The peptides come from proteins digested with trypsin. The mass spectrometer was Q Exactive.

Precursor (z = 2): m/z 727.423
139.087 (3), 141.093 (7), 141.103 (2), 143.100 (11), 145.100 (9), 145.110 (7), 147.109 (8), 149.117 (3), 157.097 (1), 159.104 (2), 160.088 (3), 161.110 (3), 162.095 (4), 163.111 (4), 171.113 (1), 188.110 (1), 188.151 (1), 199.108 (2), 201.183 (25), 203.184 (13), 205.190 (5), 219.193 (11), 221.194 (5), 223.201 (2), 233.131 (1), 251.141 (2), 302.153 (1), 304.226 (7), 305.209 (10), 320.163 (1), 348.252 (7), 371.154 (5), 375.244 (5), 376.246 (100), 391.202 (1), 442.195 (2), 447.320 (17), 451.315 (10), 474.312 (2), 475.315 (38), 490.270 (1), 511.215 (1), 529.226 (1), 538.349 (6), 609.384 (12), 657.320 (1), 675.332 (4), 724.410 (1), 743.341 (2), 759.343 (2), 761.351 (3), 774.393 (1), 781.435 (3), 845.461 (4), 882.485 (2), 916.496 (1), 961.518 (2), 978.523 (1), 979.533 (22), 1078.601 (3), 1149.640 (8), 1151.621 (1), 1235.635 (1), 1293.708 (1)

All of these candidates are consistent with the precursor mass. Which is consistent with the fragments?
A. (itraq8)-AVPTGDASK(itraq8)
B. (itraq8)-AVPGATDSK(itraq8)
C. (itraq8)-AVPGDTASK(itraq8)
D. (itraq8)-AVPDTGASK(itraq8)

A; (itraq8)-AVPTGDASK(itraq8).

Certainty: very strong
Peak identities:
451.315,y1
538.349,y2
609.384,y3
724.410,y4
781.435,y5
882.485,y6
979.533,y7
490.270,y7²⁺
1078.601,y8
376.246,b1
475.315,b2
845.461,b6
916.496,b7
961.518,y7-H2O
348.252,a1
447.320,a2
171.113,internal-PT-CO
199.108,internal-PT
371.154,internal-PTGD
442.195,internal-PTGDA
529.226,internal-PTGDAS
305.209,tag ion